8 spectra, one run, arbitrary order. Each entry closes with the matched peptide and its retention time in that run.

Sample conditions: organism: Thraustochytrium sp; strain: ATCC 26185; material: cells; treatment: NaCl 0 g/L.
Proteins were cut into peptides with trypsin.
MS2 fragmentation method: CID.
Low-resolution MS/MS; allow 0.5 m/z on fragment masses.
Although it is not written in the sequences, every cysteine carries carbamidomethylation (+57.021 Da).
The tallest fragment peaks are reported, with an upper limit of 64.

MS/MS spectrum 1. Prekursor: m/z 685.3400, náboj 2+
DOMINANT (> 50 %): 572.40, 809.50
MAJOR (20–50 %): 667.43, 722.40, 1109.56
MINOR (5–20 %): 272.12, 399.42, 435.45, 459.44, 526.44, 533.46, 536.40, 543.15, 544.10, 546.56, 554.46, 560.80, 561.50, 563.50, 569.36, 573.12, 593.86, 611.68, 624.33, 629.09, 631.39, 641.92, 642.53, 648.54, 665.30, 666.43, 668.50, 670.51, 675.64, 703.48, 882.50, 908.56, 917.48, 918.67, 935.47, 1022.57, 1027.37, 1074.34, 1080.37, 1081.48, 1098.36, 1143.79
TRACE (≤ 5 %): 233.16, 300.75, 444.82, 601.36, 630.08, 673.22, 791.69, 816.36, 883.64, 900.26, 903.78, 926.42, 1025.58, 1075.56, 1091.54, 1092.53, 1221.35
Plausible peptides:
1) LFSNVSGETYPR (very high)
Explained peaks:
| m/z | ion |
|---|---|
| 272.12 | y2 |
| 435.45 | y3 |
| 536.40 | y4 |
| 665.30 | y5 |
| 722.40 | y6 |
| 809.50 | y7 |
| 908.56 | y8 |
| 1022.57 | y9 |
| 1109.56 | y10 |
| 629.09 | y11++ |
| 561.50 | b5 |
| 935.47 | b9 |
| 1098.36 | b10 |
| 1091.54 | y10-H2O |
| 546.56 | y10-H2O++ |
| 631.39 | b6-NH3 |
| 816.36 | b8-H2O |
| 917.48 | b9-H2O |
| 233.16 | a2 |
| 533.46 | a5 |
| 918.67 | b9-H2O 13C |
RT (min): 31.6

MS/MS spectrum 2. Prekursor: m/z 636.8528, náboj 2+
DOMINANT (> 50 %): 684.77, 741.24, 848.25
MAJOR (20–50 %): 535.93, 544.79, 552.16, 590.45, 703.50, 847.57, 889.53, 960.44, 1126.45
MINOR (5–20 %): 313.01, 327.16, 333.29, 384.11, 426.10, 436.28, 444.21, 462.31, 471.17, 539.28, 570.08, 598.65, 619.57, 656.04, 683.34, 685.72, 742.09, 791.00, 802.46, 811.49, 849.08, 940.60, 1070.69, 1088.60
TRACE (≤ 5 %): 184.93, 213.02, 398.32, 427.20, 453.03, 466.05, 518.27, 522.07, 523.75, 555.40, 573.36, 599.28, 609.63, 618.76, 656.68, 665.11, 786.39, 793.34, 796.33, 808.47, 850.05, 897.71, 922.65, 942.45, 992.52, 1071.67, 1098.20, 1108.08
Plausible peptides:
1) ALQASVLQEWK (very high)
Explained peaks:
| m/z | ion |
|---|---|
| 333.29 | y2 |
| 462.31 | y3 |
| 590.45 | y4 |
| 703.50 | y5 |
| 802.46 | y6 |
| 889.53 | y7 |
| 960.44 | y8 |
| 1088.60 | y9 |
| 544.79 | y9++ |
| 313.01 | b3 |
| 384.11 | b4 |
| 471.17 | b5 |
| 683.34 | b7 |
| 811.49 | b8 |
| 940.60 | b9 |
| 1126.45 | b10 |
| 444.21 | y3-H2O |
| 573.36 | y4-NH3 |
| 942.45 | y8-H2O |
| 1070.69 | y9-H2O |
| 535.93 | y9-H2O++ |
| 552.16 | b6-H2O |
| 793.34 | b8-H2O |
| 922.65 | b9-H2O |
RT (min): 39.7

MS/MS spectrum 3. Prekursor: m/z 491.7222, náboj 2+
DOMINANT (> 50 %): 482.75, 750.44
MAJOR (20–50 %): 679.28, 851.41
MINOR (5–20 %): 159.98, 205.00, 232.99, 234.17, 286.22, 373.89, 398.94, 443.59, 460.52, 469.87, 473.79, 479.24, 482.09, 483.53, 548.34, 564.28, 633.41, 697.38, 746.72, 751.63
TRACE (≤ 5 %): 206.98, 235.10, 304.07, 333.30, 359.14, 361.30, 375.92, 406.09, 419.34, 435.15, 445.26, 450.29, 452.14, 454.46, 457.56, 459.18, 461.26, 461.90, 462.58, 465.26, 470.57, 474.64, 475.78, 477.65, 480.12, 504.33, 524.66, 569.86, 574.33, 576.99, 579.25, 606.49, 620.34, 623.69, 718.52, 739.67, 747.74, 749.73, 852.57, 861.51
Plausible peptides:
1) MTAMENASK (very high)
Explained peaks:
| m/z | ion |
|---|---|
| 234.17 | y2 |
| 419.34 | y4 |
| 548.34 | y5 |
| 679.28 | y6 |
| 750.44 | y7 |
| 851.41 | y8 |
| 232.99 | b2 |
| 304.07 | b3 |
| 435.15 | b4 |
| 564.28 | b5 |
| 286.22 | b3-H2O |
| 482.75 | parent-H2O++ |
| 751.63 | y7 13C |
| 852.57 | y8 13C |
RT (min): 10.0

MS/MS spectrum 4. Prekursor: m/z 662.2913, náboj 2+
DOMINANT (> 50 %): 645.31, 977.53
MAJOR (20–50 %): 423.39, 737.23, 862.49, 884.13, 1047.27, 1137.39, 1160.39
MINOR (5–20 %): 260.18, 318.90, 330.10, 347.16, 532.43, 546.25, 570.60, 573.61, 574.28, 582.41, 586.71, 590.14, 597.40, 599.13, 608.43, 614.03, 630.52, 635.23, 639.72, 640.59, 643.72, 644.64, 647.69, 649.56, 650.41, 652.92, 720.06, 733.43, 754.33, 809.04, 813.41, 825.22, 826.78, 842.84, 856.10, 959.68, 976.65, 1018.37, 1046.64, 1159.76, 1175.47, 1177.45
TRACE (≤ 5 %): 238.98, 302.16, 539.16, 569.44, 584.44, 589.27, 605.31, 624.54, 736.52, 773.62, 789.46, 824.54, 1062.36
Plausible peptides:
1) WCDEYFYIK (very high)
Explained peaks:
| m/z | ion |
|---|---|
| 260.18 | y2 |
| 423.39 | y3 |
| 733.43 | y5 |
| 862.49 | y6 |
| 977.53 | y7 |
| 1137.39 | y8 |
| 569.44 | y8++ |
| 347.16 | b2 |
| 754.33 | b5 |
| 1177.45 | b8 |
| 330.10 | b2-NH3 |
RT (min): 46.5

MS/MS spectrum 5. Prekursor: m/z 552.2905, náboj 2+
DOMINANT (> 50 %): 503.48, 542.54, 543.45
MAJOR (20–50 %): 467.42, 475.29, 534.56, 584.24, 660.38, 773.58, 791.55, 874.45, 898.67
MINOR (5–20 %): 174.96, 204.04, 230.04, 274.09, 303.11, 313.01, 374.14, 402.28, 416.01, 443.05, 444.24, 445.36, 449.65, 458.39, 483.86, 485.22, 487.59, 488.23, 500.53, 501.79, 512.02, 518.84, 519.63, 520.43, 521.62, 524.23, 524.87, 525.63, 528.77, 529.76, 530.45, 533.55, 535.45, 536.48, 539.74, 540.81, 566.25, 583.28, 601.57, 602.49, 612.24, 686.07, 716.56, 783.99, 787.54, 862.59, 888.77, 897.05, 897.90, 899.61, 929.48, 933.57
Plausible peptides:
1) TGATGNVTQVR (high)
Explained peaks:
| m/z | ion |
|---|---|
| 402.28 | y3 |
| 503.48 | y4 |
| 602.49 | y5 |
| 716.56 | y6 |
| 773.58 | y7 |
| 874.45 | y8 |
| 601.57 | b7 |
| 929.48 | b10 |
| 583.28 | b7-H2O |
RT (min): 13.3

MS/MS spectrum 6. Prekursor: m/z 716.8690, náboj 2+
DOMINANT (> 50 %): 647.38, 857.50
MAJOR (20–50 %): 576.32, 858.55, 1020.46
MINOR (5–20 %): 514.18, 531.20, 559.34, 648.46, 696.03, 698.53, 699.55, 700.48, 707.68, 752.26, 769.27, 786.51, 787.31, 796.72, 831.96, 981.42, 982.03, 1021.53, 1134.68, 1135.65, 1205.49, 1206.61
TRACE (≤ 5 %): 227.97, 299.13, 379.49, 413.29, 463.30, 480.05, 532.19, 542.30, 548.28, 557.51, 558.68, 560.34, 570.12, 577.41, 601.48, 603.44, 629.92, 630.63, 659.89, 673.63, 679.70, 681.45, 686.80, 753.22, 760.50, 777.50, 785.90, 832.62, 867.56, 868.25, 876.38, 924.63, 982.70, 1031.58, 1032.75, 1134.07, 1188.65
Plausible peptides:
1) NLANYPLPGNMTK (very high)
Explained peaks:
| m/z | ion |
|---|---|
| 647.38 | y6 |
| 760.50 | y7 |
| 857.50 | y8 |
| 1020.46 | y9 |
| 1134.68 | y10 |
| 1205.49 | y11 |
| 603.44 | y11++ |
| 659.89 | y12++ |
| 299.13 | b3 |
| 413.29 | b4 |
| 576.32 | b5 |
| 786.51 | b7 |
| 1188.65 | y11-NH3 |
| 559.34 | b5-NH3 |
| 769.27 | b7-NH3 |
| 548.28 | a5 |
| 707.68 | parent-H2O++ |
| 560.34 | b5-NH3 13C |
| 577.41 | b5 13C |
| 648.46 | y6 13C |
| 787.31 | b7 13C |
| 858.55 | y8 13C |
| 1021.53 | y9 13C |
| 1135.65 | y10 13C |
| 1206.61 | y11 13C |
RT (min): 36.1

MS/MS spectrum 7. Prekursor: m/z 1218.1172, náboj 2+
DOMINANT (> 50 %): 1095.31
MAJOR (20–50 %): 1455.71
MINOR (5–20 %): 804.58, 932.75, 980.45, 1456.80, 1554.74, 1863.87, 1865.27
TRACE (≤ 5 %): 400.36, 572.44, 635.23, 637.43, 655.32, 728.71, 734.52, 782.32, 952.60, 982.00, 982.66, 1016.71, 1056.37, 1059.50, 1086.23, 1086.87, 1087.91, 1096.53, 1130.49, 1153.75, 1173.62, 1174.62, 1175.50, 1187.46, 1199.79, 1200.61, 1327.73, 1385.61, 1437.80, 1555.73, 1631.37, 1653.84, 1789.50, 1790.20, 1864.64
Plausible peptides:
1) MDPEVPLVVPEVNPDAAFDRPK (very high)
Explained peaks:
| m/z | ion |
|---|---|
| 804.58 | y7 |
| 1016.71 | y9 |
| 1130.49 | y10 |
| 1455.71 | y13 |
| 1554.74 | y14 |
| 1653.84 | y15 |
| 1863.87 | y17 |
| 932.75 | y17++ |
| 982.00 | y18++ |
| 1095.31 | y20++ |
| 980.45 | b9 |
| 1437.80 | y13-H2O |
| 1086.23 | y20-H2O++ |
| 1456.80 | y13 13C |
| 1555.73 | y14 13C |
RT (min): 50.9

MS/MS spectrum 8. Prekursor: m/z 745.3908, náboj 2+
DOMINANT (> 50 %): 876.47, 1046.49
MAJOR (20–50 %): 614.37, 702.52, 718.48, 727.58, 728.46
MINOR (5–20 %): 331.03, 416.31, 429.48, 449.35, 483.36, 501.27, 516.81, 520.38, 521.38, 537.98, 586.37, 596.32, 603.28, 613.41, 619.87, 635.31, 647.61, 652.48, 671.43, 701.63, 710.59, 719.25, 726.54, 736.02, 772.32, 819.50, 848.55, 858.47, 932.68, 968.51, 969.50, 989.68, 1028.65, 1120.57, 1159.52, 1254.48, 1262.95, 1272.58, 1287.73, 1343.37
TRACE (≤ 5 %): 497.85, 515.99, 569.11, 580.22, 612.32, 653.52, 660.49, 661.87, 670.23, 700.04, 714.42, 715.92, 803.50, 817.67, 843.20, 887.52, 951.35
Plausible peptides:
1) AMGALGLGTDSANLAK (very high)
Explained peaks:
| m/z | ion |
|---|---|
| 603.28 | y6 |
| 718.48 | y7 |
| 819.50 | y8 |
| 876.47 | y9 |
| 989.68 | y10 |
| 1046.49 | y11 |
| 1287.73 | y14 |
| 501.27 | b6 |
| 614.37 | b7 |
| 671.43 | b8 |
| 772.32 | b9 |
| 887.52 | b10 |
| 1272.58 | b14 |
| 858.47 | y9-H2O |
| 1028.65 | y11-H2O |
| 483.36 | b6-H2O |
| 596.32 | b7-H2O |
| 416.31 | a5 |
| 586.37 | a7 or y6-NH3 |
| 1159.52 | b13 or y12 |
RT (min): 36.8